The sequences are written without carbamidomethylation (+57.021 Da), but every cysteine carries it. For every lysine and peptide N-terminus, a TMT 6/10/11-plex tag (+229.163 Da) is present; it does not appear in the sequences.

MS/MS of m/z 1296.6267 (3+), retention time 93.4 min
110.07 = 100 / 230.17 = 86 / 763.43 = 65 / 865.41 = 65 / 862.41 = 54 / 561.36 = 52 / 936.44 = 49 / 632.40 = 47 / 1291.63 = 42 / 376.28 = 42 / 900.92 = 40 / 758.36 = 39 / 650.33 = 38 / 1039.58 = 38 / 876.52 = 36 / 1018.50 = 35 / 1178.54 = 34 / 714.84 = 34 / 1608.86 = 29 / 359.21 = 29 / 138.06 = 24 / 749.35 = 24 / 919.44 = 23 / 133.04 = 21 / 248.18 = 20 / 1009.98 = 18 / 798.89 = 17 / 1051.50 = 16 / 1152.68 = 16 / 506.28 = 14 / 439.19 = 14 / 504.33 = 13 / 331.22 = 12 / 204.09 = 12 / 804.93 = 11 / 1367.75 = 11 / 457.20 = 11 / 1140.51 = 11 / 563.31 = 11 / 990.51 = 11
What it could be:
1. EFGSPDGVCLHSVDAAFTCPGSSQLYIMAGQK (prob. 0.99)
Modified residues: only the fixed ones
Chemical formula: C164[13C]8H265N41[15N]2O53S3
Cleavages seen: 24 of 31
Taxon: Bos taurus
Measured neutral mass: 3886.858 Da
Stretches of unproven order: P5-D6, V13-D14, T18-C19, P20-S22, S23-L25
Ions assigned: [(110.07, "Imm-H"), (230.17, "cleaved tag"), (763.43, "y5"), (865.41, "b14(2+)"), (862.41, "b6"), (561.36, "y3"), (936.44, "b16(2+)"), (632.40, "y4"), (1291.63, "b10"), (376.28, "y1"), (900.92, "b15(2+)"), (758.36, "b12(2+)"), (650.33, "b4"), (1039.58, "y7"), (876.52, "y6"), (1018.50, "b8"), (1178.54, "b9"), (714.84, "b11(2+)"), (1608.86, "y13"), (359.21, "b1"), (749.35, "b12-H2O(2+)"), (919.44, "b7"), (133.04, "Imm-C(cam)"), (1009.98, "b17(2+)"), (798.89, "b13-H2O(2+)"), (1051.50, "b18-H2O(2+)"), (506.28, "b2"), (439.19, "internal HSVD"), (504.33, "y2"), (331.22, "a1"), (804.93, "y13(2+)"), (1367.75, "y10"), (457.20, "internal PGSSQ"), (1140.51, "b19(2+)"), (563.31, "b3"), (990.51, "a8")]

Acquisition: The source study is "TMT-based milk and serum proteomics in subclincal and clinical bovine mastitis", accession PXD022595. Species of origin: Bos taurus. Conditions of this sample: material: serum. Digestion enzyme: trypsin. Instrument | Q Exactive.